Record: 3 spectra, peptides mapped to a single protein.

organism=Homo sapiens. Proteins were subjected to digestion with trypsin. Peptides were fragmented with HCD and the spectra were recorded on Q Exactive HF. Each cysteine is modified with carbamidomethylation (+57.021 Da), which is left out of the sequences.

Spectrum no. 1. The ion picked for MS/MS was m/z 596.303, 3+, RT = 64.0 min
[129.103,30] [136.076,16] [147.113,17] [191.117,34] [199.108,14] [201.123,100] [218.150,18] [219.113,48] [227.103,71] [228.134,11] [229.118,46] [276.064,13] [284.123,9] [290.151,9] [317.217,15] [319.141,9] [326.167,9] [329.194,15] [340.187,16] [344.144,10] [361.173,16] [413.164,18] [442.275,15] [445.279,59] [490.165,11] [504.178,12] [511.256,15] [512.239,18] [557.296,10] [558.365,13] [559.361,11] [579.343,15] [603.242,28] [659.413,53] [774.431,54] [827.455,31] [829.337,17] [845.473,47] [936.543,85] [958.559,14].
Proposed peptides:
* DLN[Deamidated]CVPEIADTLGAVAK [firm]
Fragment ions:
a2: 201.123
internal PE: 227.103
y5: 445.279
y8: 774.431
y7: 659.413
y9: 845.473
b2: 229.118
y9-H2O: 827.455
y1-H2O: 129.103
b5: 603.242
y2: 218.150
b7: 829.337
y1: 147.113
internal PEI: 340.187
y3: 317.217
y10: 958.559
internal PE-CO: 199.108
y6: 558.365
internal N[Deamidated]C: 276.064
b4: 504.178
internal GAV: 228.134
b3: 344.144

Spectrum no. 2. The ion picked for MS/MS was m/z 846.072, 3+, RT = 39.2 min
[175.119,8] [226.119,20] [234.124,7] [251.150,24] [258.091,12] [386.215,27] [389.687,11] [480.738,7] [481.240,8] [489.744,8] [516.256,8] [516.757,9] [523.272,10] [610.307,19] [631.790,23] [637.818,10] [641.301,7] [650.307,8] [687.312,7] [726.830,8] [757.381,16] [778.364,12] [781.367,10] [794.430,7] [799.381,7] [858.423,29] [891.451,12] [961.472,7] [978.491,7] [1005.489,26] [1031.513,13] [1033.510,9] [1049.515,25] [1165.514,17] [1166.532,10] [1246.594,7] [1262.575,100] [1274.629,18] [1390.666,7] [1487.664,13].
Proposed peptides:
* LHN[Deamidated]FHQLSAPQPCFTFSHPNR [good]
Fragment ions:
y10: 1262.575
y7: 858.423
y3: 386.215
y8: 1005.489
b9: 1049.515
b2: 251.150
y10(2+): 631.790
internal PQ: 226.119
y5: 610.307
b11: 1274.629
y9: 1165.514
y6: 757.381
b9-H2O: 1031.513
internal PC: 258.091
b6: 778.364
b7: 891.451
b6(2+): 389.687
y4: 523.272
b11(2+): 637.818
b9-H2O(2+) M+1: 516.757
b9-H2O(2+): 516.256
y1: 175.119
b8-H2O(2+) M+1: 481.240
b5: 650.307
b8(2+): 489.744
b8-H2O(2+): 480.738
y11-NH3(2+): 687.312
b8: 978.491

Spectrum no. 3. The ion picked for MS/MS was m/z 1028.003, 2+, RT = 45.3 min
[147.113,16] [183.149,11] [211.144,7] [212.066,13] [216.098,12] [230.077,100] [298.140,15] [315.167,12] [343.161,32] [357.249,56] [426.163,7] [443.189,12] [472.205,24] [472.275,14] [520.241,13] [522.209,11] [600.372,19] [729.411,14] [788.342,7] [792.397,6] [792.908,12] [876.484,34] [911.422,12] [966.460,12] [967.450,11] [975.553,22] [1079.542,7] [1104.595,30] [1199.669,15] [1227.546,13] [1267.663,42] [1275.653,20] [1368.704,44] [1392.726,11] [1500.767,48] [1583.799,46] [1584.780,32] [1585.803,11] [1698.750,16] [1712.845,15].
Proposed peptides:
* DNLESQTYEVFEKDPIK [firm]
Fragment ions:
b2: 230.077
y3: 357.249
y13: 1583.799
y11: 1368.704
y10: 1267.663
y7: 876.484
b3: 343.161
y9: 1104.595
b4: 472.205
y8: 975.553
y5: 600.372
b14: 1698.750
y1: 147.113
y14: 1712.845
y6: 729.411
y4: 472.275
internal FEKD: 520.241
b2-H2O: 212.066
a3: 315.167
internal SQ: 216.098
internal PI-CO: 183.149
b7: 788.342
internal PI: 211.144
y13(2+): 792.397

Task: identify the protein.
Protein arginine N-methyltransferase 5 (PRMT5, O14744).

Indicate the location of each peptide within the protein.
DLNCVPEIADTLGAVAK (19-35), DNLESQTYEVFEKDPIK (317-333), LHNFHQLSAPQPCFTFSHPNR (506-526).

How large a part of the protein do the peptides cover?
The protein has 637 residues and they cover 55 of them (9%).